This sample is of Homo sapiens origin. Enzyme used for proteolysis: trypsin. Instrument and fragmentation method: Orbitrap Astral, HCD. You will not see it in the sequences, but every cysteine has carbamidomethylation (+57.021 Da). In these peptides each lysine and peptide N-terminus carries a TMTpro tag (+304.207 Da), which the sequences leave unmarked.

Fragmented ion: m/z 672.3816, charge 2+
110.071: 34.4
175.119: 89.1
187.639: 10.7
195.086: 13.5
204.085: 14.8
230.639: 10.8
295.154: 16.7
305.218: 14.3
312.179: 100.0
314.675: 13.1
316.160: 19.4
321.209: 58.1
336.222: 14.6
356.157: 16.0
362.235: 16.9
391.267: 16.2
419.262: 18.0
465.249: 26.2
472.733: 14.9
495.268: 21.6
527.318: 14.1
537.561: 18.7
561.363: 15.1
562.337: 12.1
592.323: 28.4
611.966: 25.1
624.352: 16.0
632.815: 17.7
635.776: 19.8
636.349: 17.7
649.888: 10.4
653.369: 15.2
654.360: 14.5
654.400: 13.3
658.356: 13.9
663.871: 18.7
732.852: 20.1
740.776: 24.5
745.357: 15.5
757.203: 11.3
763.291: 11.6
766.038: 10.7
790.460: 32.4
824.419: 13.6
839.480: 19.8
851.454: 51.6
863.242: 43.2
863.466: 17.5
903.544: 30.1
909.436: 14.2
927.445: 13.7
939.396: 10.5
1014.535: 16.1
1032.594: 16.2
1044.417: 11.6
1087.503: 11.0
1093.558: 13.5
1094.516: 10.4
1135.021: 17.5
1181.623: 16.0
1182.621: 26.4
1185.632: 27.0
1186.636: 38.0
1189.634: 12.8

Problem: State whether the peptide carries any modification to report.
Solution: Modifications to report: none.

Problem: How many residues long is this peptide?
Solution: Residues: 9.

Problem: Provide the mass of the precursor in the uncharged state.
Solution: From (m/z − 1.00728) × 2 we get 1342.749 Da.

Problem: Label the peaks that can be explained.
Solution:
312.179 → y2
175.119 → y1
110.071 → imm(H)
790.460 → b5
903.544 → b6
592.323 → b3
839.480 → y7
663.871 → parent-NH3 2+
636.349 → y5-NH3
295.154 → y2-NH3
1032.594 → b7
653.369 → y5

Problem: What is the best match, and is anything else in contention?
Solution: {"AESVVLEHR": 0.99}

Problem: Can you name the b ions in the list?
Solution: b3, b5, b6 and b7.

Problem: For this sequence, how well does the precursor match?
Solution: Calc. m/z 672.3838, error -3.2 ppm.

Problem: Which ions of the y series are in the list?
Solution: y1, y2, y5 and y7.